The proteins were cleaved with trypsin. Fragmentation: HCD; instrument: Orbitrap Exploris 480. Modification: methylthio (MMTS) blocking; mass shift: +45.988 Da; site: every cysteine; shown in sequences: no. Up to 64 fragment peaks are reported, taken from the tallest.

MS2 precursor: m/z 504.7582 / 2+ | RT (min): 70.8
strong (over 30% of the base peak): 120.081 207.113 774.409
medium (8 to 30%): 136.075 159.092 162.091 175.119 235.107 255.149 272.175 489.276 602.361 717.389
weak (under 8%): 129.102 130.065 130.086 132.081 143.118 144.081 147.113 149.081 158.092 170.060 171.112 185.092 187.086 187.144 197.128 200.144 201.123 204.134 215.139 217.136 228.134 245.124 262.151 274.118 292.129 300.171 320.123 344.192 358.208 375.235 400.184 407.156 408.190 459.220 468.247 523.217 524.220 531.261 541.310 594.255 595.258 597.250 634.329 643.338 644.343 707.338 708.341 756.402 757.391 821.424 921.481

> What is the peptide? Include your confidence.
{"SFGDLNLSR": "almost certain, 99%"}

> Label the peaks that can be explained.
m/z 120.081: immonium F
m/z 158.092: y1-NH3
m/z 175.119: y1
m/z 201.123: internal LS
m/z 207.113: a2
m/z 228.134: internal LN
m/z 235.107: b2
m/z 245.124: y2-NH3
m/z 262.151: y2
m/z 274.118: b3-H2O
m/z 292.129: b3
m/z 320.123: internal FGD
m/z 358.208: y3-NH3
m/z 375.235: y3
m/z 400.184: internal GDLN
m/z 407.156: b4
m/z 489.276: y4
m/z 602.361: y5
m/z 717.389: y6
m/z 756.402: y7-H2O
m/z 774.409: y7
m/z 921.481: y8

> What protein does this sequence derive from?
DEAD-box RNA helicase (Mp_4g21330, A0AAF6BC97), residues 189 to 197; number of other genes with the same peptide: 1.

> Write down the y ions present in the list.
y1, y2, y3, y4, y5, y6, y7 and y8.

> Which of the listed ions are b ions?
b2, b3 and b4.

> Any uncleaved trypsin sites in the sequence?
The peptide contains none.